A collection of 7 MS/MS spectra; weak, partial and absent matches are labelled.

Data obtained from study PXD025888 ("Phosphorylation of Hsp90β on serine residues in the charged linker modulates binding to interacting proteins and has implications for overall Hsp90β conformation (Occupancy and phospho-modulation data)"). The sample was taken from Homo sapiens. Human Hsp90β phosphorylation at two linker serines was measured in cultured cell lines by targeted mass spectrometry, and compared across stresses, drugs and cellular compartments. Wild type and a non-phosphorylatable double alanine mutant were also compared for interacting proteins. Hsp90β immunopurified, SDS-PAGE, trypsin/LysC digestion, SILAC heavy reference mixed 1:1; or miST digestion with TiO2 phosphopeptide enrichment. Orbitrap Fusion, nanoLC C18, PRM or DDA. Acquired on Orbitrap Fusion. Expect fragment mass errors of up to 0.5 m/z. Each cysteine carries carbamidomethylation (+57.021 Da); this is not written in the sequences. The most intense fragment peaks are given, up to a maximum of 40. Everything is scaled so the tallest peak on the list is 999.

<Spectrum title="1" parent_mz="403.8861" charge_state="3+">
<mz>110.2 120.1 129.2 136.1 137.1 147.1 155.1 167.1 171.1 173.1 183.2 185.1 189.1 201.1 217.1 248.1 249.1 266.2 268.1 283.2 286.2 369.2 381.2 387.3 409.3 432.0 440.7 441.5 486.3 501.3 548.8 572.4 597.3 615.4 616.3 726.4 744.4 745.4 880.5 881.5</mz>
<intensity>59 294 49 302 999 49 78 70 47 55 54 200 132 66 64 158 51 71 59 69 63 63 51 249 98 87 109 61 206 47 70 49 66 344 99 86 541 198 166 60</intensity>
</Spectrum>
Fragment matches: y1 +R[Label:13C(6)15N(4)] (185.1); y2 +T (286.2); y3 +T (387.3); y4 +V (486.3); y5 +E (615.4); y6 +E (744.4); y7 +K[Label:13C(6)15N(2)] (880.5); y7²⁺ (440.7); y9²⁺ +SE (548.8); b2 +IS (201.1); y1-H2O (167.1); y2-H2O (268.1); y3-H2O (369.2); y5-H2O (597.3); y6-H2O (726.4); y7-H2O²⁺ (432.0); b2-H2O (183.2); a2 (173.1); y5 iso1 (616.3); y6 iso1 (745.4); y7 iso1 (881.5)
Best candidate: ISEK[Label:13C(6)15N(2)]EEVTTR[Label:13C(6)15N(4)] - 99%
Modified residues: a heavy SILAC label on K4 and a heavy SILAC label on R10 | Source protein: Lamin-B2 (LMNB2, Q03252)

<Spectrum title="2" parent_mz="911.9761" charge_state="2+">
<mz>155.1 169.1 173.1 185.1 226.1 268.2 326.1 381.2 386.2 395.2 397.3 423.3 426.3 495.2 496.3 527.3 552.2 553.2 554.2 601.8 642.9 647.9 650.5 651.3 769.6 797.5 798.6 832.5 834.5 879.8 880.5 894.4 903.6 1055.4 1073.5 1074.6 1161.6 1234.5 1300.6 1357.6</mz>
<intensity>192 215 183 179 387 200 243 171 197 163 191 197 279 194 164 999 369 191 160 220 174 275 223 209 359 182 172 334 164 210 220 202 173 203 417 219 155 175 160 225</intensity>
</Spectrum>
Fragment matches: y2 +AK[Label:13C(6)15N(2)] (226.1); y4 +SI (426.3); y13²⁺ (769.6); b2 +TA (173.1); b4 +IH (423.3); b5 +E (552.2); b6 +V (651.3); b9 +M[Oxidation]EQ (1055.4); b11²⁺ +QT (642.9); b3-H2O (268.2); a4 (395.2); y1 or b2-H2O (155.1)
Best candidate: TAIHEVM[Oxidation]EQQTISIAK[Label:13C(6)15N(2)] - 99%
Modified residues: oxidation on M7 and a heavy SILAC label on K16 | Source protein: DNA replication licensing factor MCM7 (MCM7, P33993)

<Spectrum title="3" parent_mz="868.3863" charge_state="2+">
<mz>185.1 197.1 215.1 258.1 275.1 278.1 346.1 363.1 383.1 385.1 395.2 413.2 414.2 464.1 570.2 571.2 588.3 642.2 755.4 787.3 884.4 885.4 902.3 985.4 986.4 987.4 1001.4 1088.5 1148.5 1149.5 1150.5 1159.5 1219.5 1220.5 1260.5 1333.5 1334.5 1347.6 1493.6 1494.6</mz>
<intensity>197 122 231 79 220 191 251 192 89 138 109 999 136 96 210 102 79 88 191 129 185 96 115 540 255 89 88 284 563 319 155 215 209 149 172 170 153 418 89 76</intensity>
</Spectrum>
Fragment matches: y1 +R[Label:13C(6)15N(4)] (185.1); y3 +PM (413.2); y5 +ND (642.2); y6 +L (755.4); y7 +E (884.4); y8 +T (985.4); y9 +Y (1148.5); y10 +A (1219.5); y11 +N (1333.5); y12 +C (1493.6); b5 (588.3); y3-H2O (395.2); b3-H2O (385.1); b5-H2O (570.2); a2 (215.1); y3 iso1 (414.2); y7 iso1 (885.4); y8 iso1 (986.4); y9 iso1 (1149.5); y10 iso1 (1220.5); y11 iso1 (1334.5); y12 iso1 (1494.6)
Best candidate: EICNAYTELNDPMR[Label:13C(6)15N(4)] - 99%
Modified residues: a heavy SILAC label on R14 | Source protein: Lysine--tRNA ligase (KARS1, Q15046)

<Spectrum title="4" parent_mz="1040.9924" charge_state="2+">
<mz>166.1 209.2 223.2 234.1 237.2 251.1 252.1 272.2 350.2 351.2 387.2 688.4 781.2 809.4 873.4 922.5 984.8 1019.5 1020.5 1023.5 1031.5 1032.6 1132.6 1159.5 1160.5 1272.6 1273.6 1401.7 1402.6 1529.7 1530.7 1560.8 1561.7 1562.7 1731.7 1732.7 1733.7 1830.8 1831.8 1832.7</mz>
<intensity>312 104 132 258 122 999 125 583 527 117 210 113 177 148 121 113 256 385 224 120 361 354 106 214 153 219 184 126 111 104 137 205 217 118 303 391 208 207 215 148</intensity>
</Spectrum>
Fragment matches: y2 +SR[Label:13C(6)15N(4)] (272.2); y3 +D (387.2); y6 +SVD (688.4); y8 +NA (873.4); y10 +SA (1031.5); y11 +Q (1159.5); y12 +L (1272.6); y13 +E (1401.7); y14 +Q (1529.7); y16 +SD (1731.7); y17 +V (1830.8); y18²⁺ +H (984.8); b2 +IH (251.1); b3 +V (350.2); b7 (809.4); b8 +L (922.5); b2-NH3 (234.1); b15-H2O (1561.7); a2 (223.2); b3 iso1 (351.2); y11 iso1 (1160.5); y12 iso1 (1273.6); y13 iso1 (1402.6); b15-H2O iso1 (1562.7); y16 iso1 (1732.7); y17 iso1 (1831.8)
Best candidate: IHVSDQELQSANASVDDSR[Label:13C(6)15N(4)] - 99%
Modified residues: a heavy SILAC label on R19 | Source protein: Ubiquitin-like modifier-activating enzyme 1 (UBA1, P22314)

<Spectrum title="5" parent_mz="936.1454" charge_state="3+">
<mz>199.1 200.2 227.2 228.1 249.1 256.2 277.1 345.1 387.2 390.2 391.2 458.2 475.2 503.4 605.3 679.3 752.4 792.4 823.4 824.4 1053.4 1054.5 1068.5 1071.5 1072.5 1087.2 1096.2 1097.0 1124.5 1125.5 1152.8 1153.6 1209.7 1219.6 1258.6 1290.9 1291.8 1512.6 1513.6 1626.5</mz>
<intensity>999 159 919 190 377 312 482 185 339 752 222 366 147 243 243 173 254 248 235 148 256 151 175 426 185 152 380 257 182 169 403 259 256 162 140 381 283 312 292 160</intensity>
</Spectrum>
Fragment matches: y2 +TK[Label:13C(6)15N(2)] (256.2); y3 +M (387.2); y4 +A (458.2); y5 +F (605.3); y6 +F (752.4); y7 +A (823.4); y9 +TE (1053.4); y10 +A (1124.5); y14 (1512.6); y20²⁺ (1096.2); y21²⁺ +I (1152.8); y23²⁺ +YL (1290.9); b2 +IL (227.2); b3 +Y (390.2); b4 +L (503.4); y20-H2O²⁺ (1087.2); a2 (199.1); a4 (475.2); b3 iso1 (391.2); y7 iso1 (824.4); y9 iso1 (1054.5); y14 iso1 (1513.6)
Best candidate: ILYLINQGEHLGTTEATEAFFAMTK[Label:13C(6)15N(2)] - 99%
Modified residues: a heavy SILAC label on K25 | Source protein: Coatomer subunit gamma-1 (COPG1, Q9Y678)

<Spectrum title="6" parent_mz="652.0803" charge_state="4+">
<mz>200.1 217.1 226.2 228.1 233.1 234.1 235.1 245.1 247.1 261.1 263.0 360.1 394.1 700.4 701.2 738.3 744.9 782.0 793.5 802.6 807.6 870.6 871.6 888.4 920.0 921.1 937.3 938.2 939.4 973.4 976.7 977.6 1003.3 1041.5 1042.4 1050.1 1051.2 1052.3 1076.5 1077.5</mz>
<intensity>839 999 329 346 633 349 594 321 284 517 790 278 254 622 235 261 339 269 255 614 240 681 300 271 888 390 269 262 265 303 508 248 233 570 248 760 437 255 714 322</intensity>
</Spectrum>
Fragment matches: nothing assigned
Best candidate: unassigned

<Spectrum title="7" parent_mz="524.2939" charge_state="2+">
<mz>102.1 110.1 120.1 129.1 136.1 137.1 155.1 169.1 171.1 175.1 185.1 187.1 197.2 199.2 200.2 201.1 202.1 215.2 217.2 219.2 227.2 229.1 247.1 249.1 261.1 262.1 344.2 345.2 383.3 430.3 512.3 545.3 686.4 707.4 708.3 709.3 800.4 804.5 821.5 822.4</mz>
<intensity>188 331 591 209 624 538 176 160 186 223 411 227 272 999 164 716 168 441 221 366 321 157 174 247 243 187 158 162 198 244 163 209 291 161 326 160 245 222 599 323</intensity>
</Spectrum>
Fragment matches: y1 +K[Label:13C(6)15N(2)] (155.1); y4 +TSS (430.3); y5 +D (545.3); y6 +Y (708.3); y7 +L (821.5); b2 +II (227.2); a2 (199.2); imm(Y) (136.1); y6 iso1 (709.3); y7 iso1 (822.4)
Best candidate: IILYDTSSK[Label:13C(6)15N(2)] - 99%
Modified residues: a heavy SILAC label on K9 | Source protein: Protein NEDD1 (NEDD1, Q8NHV4)